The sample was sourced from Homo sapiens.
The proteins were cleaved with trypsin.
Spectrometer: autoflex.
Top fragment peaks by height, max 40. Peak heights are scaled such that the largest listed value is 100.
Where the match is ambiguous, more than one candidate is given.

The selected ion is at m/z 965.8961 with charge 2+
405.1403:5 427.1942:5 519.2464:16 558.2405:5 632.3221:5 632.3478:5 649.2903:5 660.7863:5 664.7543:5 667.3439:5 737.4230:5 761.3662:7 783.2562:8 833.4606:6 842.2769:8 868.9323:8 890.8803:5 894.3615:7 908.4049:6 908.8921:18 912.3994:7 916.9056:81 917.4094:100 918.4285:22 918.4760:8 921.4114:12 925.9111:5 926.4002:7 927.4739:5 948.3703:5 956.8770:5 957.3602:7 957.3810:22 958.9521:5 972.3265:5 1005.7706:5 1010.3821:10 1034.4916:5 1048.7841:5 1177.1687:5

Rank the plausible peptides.
KNS[Phospho]DEENIC[Carbamidomethyl]ELSEQR - confident

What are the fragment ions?
917.4094 parent-H3PO4++ M+1 | 916.9056 parent-H3PO4++ | 957.3810 parent-NH3++ | 519.2464 y4 | 921.4114 y7 | 1010.3821 b8 | 783.2562 b6 | 761.3662 y6 | 912.3994 b8-H3PO4 | 956.8770 parent-H2O++ | 1034.4916 y8 | 427.1942 b4-H3PO4